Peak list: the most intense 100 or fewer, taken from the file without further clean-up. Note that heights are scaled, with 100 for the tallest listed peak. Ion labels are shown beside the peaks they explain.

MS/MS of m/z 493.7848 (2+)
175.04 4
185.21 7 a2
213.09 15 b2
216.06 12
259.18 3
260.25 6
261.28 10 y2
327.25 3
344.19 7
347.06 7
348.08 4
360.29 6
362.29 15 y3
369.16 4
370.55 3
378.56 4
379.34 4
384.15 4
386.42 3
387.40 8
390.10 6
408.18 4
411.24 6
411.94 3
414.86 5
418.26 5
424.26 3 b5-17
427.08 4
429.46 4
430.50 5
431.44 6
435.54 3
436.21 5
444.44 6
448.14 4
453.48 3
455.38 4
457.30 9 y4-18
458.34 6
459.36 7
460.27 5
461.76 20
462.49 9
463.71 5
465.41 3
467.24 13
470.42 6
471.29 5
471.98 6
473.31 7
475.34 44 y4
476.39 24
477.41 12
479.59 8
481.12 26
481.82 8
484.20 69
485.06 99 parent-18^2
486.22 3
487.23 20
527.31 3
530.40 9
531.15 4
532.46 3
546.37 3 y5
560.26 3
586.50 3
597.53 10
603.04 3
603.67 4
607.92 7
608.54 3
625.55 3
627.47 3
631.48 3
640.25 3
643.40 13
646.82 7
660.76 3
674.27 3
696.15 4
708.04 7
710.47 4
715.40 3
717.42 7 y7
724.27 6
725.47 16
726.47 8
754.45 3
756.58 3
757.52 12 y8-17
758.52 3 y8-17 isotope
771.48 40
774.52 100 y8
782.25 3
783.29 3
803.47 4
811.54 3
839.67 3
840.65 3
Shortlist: {"VLGNGALTNK": 0.99}
PTMs: none
Formula: C42H75N13O14
Cleavages seen: 6 of 9
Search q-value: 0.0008
Protein: Large ribosomal subunit protein uL15 (rplO, Q8A495)
Measured neutral mass: 985.555 Da
Residues the ladder does not order: V1-L2, N4-G5, N9-K10

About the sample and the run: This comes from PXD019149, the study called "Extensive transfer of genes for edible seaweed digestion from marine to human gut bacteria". Material from Bacteroides thetaiotaomicron was analysed. Cells harvested in mid-exponential phase; soluble proteome by sonication, then SDS-PAGE with 10 gel slices and trypsin digestion; nano-UPLC C18 reversed-phase on LTQ-Orbitrap. Experimental condition: strain: 3731. The protease used was trypsin. Fragmentation was carried out by CID, with LTQ Orbitrap Classic as the instrument. The fragment scans are low resolution (about ±0.5 m/z).